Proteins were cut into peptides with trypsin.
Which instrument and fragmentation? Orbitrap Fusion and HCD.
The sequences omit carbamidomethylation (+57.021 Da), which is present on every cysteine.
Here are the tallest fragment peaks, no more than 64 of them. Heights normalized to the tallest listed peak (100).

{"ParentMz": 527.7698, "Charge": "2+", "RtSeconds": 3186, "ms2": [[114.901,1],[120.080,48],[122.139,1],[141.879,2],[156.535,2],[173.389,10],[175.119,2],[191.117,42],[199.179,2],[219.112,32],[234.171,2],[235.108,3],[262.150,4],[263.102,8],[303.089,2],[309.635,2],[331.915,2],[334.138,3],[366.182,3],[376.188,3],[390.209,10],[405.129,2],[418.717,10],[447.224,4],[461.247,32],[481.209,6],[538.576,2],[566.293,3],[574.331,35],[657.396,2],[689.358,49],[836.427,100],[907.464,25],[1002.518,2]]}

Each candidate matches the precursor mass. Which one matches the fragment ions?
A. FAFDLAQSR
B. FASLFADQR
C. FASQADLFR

The answer is A. How many b and y ions does each candidate match? 12 for A, 6 for B and 5 for C.

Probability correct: 99%
Peak identities: F immonium = 120.08, y1 = 175.12, a2 = 191.12, b2 = 219.11, internal-FD-CO = 235.11, y2 = 262.15, internal-FD = 263.10, internal-AFD = 334.14, b3 = 366.18, internal-FDL = 376.19, y3 = 390.21, y7^2 = 418.72, internal-AFDL = 447.22, y4 = 461.25, b4 = 481.21, y5 = 574.33, y6 = 689.36, y7 = 836.43, y8 = 907.46